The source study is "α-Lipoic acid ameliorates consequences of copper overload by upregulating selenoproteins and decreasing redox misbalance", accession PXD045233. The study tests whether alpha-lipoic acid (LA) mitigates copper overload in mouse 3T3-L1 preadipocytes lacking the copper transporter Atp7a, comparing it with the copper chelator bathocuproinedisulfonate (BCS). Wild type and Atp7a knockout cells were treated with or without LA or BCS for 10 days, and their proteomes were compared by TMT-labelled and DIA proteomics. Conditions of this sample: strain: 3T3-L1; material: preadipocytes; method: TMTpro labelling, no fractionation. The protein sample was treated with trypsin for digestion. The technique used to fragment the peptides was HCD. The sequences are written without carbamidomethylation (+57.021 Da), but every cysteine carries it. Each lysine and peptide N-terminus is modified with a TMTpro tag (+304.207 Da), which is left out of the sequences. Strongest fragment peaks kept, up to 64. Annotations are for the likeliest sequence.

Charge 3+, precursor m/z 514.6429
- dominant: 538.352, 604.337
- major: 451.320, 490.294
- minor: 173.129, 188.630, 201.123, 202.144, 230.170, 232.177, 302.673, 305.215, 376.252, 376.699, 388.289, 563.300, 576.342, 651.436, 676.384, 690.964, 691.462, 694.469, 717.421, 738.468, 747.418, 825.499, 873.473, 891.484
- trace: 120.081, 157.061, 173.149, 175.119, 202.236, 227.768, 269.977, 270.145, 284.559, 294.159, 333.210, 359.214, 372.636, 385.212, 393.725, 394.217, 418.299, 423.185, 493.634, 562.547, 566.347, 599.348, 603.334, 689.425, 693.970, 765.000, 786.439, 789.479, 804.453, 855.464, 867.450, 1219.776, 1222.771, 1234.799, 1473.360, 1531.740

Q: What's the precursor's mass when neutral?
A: Evaluating 3 × (m/z − 1.00728) gives 1540.907 Da.

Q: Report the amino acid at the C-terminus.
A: Lysine [K].

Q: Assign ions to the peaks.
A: 451.320 y1 +K, 538.352 y2 +S, 651.436 y3 +L, 738.468 y4 +S, 825.499 y5 +S, 376.252 b1 +A, 490.294 b2 +N, 604.337 b3 +N, 717.421 b4 +L, 804.453 b5 +S, 891.484 b6 +S, 786.439 b5-H2O, 873.473 b6-H2O, 576.342 a3, 689.425 a4, 173.129 int. LS-CO, 201.123 int. LS, 305.215 intact tag

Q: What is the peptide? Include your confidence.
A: ANNLSSLSK
Confidence: almost certain, 99%
Other possibilities: -

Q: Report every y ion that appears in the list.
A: y1, y2, y3, y4 and y5.